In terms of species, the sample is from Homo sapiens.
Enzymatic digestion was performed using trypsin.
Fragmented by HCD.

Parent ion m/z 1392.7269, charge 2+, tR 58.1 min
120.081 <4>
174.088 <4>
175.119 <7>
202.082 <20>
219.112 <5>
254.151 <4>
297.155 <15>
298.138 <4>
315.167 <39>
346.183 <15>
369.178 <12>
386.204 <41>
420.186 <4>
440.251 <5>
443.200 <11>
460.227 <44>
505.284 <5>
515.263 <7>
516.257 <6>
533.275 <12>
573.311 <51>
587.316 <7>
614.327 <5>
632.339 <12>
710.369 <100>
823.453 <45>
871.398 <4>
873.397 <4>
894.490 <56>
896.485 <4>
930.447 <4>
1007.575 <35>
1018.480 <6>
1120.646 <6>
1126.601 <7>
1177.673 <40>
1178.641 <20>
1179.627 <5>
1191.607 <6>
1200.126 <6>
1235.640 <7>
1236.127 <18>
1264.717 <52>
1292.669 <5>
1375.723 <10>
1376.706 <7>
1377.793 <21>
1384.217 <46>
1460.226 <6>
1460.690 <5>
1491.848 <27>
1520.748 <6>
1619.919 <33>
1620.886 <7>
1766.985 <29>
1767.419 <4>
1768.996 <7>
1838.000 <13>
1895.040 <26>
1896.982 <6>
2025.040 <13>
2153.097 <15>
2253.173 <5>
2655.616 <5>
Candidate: NSIAFVEEGAFQNLSGLLALHLNGNR (0.99)
Precursor mass error: +1.4 ppm
Explained intensity: 84%
Backbone bonds with an ion: 22 of 25
Protein's organism: Homo sapiens
Observed mass: 2783.439 Da
Ions assigned: 120.081 -> F immonium, 174.088 -> a2, 175.119 -> y1, 202.082 -> b2, 219.112 -> AF internal, 297.155 -> b3-H2O, 298.138 -> b3-NH3, 315.167 -> b3, 346.183 -> y3, 369.178 -> b4-NH3, 386.204 -> b4, 443.200 -> y4-NH3, 460.227 -> y4, 515.263 -> b5-H2O, 533.275 -> b5, 573.311 -> y5, 614.327 -> b6-H2O, 632.339 -> b6, 710.369 -> y6, 823.453 -> y7, 873.397 -> b8-NH3, 894.490 -> y8, 1007.575 -> y9, 1018.480 -> b10, 1120.646 -> y10, 1126.601 -> y21++, 1177.673 -> y11, 1191.607 -> y22-NH3++, 1200.126 -> y22++, 1235.640 -> y23++, 1264.717 -> y12, 1377.793 -> y13, 1384.217 -> p-NH3++, 1491.848 -> y14, 1520.748 -> b14, 1619.919 -> y15, 1766.985 -> y16, 1838.000 -> y17, 1895.040 -> y18, 2153.097 -> y20